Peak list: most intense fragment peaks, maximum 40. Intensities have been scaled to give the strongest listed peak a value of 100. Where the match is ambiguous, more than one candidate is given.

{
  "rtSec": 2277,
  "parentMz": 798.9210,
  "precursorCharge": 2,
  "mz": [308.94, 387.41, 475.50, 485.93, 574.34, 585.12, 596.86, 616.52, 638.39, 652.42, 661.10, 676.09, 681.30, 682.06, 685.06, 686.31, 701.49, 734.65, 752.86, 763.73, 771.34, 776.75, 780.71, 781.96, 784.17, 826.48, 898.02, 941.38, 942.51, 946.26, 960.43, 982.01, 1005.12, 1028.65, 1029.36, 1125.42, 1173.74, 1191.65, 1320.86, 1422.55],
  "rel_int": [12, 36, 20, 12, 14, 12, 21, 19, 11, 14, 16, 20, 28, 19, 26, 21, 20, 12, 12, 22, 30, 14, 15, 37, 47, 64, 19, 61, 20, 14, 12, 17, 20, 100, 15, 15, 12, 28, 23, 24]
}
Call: IYEYSDPLTQLVR
Confidence: 0.99
Share of listed intensity explained: 47% | Cleavages seen: 8 of 12 | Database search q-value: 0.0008 | Protein: Eukaryotic translation initiation factor 3 subunit E (Tb11.01.3420, Q383C1) | Position in protein: 282-294 | Protein's organism: Trypanosoma brucei
Fragment annotation: 387.41 -> y3+; 616.52 -> y5+; 638.39 -> b5-H2O+; 661.10 -> y11++; 771.34 -> b6+; 826.48 -> y7+; 941.38 -> y8+; 942.51 -> y8+ M+1; 1028.65 -> y9+; 1173.74 -> y10-H2O+; 1191.65 -> y10+; 1320.86 -> y11+; 1422.55 -> b12+

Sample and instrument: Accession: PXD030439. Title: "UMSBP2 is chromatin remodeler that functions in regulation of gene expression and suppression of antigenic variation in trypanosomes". The analysed material came from Trypanosoma brucei. The sample: material: cell lysate; treatment: affinity pull-down with TbUMSBP2 bait; extract: high-salt eluate, SDS-PAGE gel band, tryptic digest. Enzymatic digestion was performed using trypsin. Acquisition details: instrument LTQ Orbitrap, fragmentation CID. Low-resolution MS/MS; allow 0.5 m/z on fragment masses.